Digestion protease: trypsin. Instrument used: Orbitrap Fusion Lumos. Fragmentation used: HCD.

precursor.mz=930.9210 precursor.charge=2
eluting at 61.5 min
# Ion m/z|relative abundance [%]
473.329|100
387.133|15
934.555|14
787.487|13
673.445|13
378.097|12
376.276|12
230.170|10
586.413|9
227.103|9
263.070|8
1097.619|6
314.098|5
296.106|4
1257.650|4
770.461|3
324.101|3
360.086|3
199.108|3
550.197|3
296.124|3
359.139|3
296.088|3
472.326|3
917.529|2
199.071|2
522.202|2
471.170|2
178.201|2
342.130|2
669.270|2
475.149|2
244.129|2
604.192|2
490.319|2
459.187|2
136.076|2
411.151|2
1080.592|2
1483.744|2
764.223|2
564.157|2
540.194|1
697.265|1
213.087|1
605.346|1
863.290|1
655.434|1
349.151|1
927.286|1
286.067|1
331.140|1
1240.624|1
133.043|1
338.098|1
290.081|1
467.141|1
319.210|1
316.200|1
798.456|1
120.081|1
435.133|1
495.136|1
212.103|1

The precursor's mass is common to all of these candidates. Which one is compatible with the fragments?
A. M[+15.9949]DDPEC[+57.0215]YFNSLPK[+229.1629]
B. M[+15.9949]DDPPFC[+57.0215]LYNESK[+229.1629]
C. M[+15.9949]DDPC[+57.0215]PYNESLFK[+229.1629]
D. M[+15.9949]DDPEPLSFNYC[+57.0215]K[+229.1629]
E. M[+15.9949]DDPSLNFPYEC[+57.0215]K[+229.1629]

M[+15.9949]DDPEC[+57.0215]YFNSLPK[+229.1629], option A. The b and y ion matches total 15 for A, 5 for B, 5 for C, 7 for D and 5 for E.

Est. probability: 0.99
Annotation: 473.329 = y2, 387.133 = int. PEC[+57.0215], 934.555 = y6, 787.487 = y5, 673.445 = y4, 378.097 = b3, 376.276 = y1, 230.170 = tag ion, 586.413 = y3, 227.103 = int. PE, 263.070 = b2, 1097.619 = y7, 314.098 = b3-64, 296.106 = int. C[+57.0215]Y-28, 1257.650 = y8, 770.461 = y5-17, 324.101 = int. C[+57.0215]Y, 360.086 = b3-18, 199.108 = int. PE-28, 550.197 = int. PEC[+57.0215]Y, 917.529 = y6-17, 199.071 = b2-64, 471.170 = int. C[+57.0215]YF, 342.130 = int. DPE, 475.149 = b4, 604.192 = b5, 136.076 = immonium Y, 411.151 = b4-64, 1080.592 = y7-17, 1483.744 = y10, 764.223 = b6, 540.194 = b5-64, 697.265 = int. PEC[+57.0215]YF, 213.087 = int. DP, 863.290 = b7-64, 655.434 = y4-18, 349.151 = int. FNS, 927.286 = b7, 331.140 = int. FNS-18, 1240.624 = y8-17, 133.043 = immonium C(cam), 290.081 = int. EC[+57.0215], 120.081 = immonium F